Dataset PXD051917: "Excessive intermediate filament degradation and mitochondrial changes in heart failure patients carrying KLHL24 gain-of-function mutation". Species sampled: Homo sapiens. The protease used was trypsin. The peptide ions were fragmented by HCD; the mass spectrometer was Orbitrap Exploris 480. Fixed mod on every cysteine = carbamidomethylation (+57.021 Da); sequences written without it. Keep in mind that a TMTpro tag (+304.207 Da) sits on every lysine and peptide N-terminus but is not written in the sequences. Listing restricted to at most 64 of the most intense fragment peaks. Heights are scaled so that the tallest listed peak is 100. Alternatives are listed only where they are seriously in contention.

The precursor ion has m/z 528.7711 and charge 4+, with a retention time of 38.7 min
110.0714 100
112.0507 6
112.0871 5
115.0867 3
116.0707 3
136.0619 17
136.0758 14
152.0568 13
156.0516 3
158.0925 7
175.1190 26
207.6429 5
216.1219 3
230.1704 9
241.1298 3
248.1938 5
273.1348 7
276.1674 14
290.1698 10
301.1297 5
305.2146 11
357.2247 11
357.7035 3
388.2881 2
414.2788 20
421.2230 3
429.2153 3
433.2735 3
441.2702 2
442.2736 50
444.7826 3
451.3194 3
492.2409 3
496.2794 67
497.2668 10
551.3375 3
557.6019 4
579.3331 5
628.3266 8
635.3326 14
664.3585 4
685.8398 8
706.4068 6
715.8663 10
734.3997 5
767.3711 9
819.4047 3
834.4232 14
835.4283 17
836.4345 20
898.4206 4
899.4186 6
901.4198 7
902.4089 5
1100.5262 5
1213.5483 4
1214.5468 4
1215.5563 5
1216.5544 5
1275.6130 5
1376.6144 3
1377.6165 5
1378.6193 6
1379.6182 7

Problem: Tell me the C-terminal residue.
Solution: The residue is arginine (R).

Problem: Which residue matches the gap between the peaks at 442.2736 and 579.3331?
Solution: The residue matching the gap of 137.0595 is histidine (H), residue mass 137.0589.

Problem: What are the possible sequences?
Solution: HHYDSDEKSETR [99%]

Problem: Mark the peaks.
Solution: immonium H (110.0714), b1 (442.2736), y1 (175.1190), a1 (414.2788), immonium Y (136.0758), y2 (276.1674), intact tag (305.2146), b2++ (290.1698), y10++ (767.3711), y8++ (628.3266), y9++ (685.8398), int HY-CO (273.1348), y1-NH3 (158.0925), int HY (301.1297), b2 (579.3331), immonium R-NH3 (112.0871), y11+++ (557.6019), b4++ (429.2153), y4 (492.2409), a2 (551.3375)

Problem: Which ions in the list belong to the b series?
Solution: b1, b2 and b4.

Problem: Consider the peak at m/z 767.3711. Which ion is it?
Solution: The signal at m/z 767.3711 corresponds to y10++, namely the last 10 residues (YDSDEKSETR), charge 2+.

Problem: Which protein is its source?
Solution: ATP-dependent RNA helicase DDX50 (DDX50, Q9BQ39), residues 37 to 48.